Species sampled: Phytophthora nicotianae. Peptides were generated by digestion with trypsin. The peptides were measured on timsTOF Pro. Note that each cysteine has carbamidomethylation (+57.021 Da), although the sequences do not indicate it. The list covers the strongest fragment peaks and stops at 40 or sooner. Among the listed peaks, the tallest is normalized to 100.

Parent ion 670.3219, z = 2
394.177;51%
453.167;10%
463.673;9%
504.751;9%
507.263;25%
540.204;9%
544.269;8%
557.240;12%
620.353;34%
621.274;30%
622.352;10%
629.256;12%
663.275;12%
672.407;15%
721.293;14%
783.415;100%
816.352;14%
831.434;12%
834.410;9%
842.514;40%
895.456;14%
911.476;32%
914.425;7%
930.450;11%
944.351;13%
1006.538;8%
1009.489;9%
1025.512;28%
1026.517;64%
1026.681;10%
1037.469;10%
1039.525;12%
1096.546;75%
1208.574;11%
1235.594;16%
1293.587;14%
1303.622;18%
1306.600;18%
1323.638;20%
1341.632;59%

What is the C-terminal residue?
Lysine, i.e. K.

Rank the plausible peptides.
NEANQYLISCK (confidence 0.99)

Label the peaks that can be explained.
783.415 y6
1096.546 y9
394.177 y3
620.353 y5
911.476 y7
1025.512 y8
507.263 y4
816.352 b7-NH3
557.240 b5
1208.574 y10-NH3
540.204 b5-NH3
504.751 y8-NH3^2

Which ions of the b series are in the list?
b5.

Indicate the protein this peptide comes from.
TNFR-Cys domain-containing protein (L914_14083, W2MWG4), residues 238 to 248 (shared; other genes: 1).

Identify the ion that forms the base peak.
The peak at m/z 783.415 belongs to y6, i.e. the last 6 residues (YLISCK), charge 1+.